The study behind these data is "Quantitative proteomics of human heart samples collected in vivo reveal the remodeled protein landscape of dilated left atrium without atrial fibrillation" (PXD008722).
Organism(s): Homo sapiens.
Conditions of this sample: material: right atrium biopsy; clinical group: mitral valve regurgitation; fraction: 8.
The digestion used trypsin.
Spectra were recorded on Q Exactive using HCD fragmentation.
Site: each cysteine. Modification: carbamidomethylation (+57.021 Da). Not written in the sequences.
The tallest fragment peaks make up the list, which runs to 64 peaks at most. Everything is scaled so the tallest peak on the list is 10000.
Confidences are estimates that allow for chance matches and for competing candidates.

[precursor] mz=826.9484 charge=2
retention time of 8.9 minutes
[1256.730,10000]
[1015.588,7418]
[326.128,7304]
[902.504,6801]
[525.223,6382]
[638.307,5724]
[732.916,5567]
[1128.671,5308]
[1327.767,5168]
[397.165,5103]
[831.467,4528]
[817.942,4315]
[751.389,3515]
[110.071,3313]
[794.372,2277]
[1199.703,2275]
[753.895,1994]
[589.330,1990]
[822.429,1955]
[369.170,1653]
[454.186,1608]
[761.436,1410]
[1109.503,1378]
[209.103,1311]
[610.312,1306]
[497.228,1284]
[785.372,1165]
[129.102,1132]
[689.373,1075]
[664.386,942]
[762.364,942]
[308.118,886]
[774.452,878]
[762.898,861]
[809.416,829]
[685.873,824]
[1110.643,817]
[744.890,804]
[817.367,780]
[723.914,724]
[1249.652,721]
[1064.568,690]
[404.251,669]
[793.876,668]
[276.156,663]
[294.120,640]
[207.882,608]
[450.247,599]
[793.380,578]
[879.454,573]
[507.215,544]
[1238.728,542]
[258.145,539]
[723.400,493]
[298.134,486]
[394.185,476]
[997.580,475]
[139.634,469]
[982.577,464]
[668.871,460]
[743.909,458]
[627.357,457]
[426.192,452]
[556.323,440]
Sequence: MGHAGAIIAGGKGGAKEK
Chance of being right: 99%
Molecular formula: C70H121N23O21S | Precursor mass error: -0.3 ppm | Intensity explained: 86% | Backbone bonds with an ion: 13 of 17 | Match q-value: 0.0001 | Species: Homo sapiens | Order taken from the database: M1-G2, G11-K12, G13-A15
Marked peaks:
Imm-H	110.071
y1-H2O	129.102
int(HA)	209.103
y2-H2O	258.145
y2	276.156
a3	298.134
b3-H2O	308.118
b3	326.128
a4	369.170
b4	397.165
y3	404.251
a5	426.192
b5	454.186
a6	497.228
b6-H2O	507.215
b6	525.223
y12-NH3(2+)	556.323
y6	589.330
a7	610.312
b7	638.307
y15(2+)	664.386
b16(2+)	689.373
a8	723.400
y16-H2O(2+)	723.914
y16(2+)	732.916
b17-H2O(2+)	744.890
b8	751.389
b17(2+)	753.895
y8	774.452
precursor-H2O(2+)	817.942
b9	822.429
y9	831.467
b10	879.454
y10	902.504
y11-H2O	997.580
y11	1015.588
b12	1064.568
y12	1128.671
y13	1199.703
y14-H2O	1238.728
b15	1249.652
y14	1256.730
y15	1327.767